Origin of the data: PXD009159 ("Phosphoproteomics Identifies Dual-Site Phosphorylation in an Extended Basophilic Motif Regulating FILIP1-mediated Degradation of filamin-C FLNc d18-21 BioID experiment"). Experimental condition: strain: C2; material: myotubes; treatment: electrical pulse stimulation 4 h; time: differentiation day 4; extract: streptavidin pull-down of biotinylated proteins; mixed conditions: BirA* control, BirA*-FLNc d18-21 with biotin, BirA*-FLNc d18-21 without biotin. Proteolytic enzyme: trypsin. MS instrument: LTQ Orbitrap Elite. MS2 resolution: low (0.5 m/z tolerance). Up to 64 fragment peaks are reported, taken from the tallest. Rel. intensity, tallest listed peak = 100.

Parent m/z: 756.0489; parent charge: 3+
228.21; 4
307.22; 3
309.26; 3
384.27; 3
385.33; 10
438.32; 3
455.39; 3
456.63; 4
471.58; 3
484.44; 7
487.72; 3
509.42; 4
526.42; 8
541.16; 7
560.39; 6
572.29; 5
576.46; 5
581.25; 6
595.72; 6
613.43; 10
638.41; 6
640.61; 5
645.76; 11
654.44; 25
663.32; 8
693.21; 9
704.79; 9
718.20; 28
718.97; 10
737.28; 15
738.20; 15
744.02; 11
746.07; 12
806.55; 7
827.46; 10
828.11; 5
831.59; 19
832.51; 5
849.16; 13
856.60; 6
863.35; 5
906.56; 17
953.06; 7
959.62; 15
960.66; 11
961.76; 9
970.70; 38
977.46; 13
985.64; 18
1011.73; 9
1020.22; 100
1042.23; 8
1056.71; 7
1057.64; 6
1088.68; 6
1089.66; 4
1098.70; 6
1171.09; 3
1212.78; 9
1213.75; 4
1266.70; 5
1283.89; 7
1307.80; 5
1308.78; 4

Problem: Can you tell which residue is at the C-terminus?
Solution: Arginine, R.

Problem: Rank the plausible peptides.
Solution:
- VQVQSNR(+10)ENLEQAFEVAER(+10) (confidence 0.99)

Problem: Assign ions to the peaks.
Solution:
1020.22 → y17(2+)
970.70 → y16(2+)
654.44 → b11(2+)
831.59 → y7
906.56 → y15(2+)
959.62 → y8
977.46 → b17(2+)
960.66 → y8+i
827.46 → b14(2+)
613.43 → y5
385.33 → y3
484.44 → y4
638.41 → b6-H2O
1088.68 → y9
832.51 → y7+i
863.35 → y14(2+)
1307.80 → b11
1308.78 → b11+i
1089.66 → y9+i
228.21 → b2
455.39 → b4
307.22 → y5(2+)
309.26 → b3-H2O
438.32 → b4-NH3

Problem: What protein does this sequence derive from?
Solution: Microtubule-actin cross-linking factor 1, isoforms 1/2/3/4 (Macf1, Q9QXZ0), residues 246 to 264.

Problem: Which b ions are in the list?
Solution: b2, b4, b11, b14 and b17.

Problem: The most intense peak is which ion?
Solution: It is y17(2+) at m/z 1020.22: the last 17 residues (VQSNRENLEQAFEVAER), charge 2+.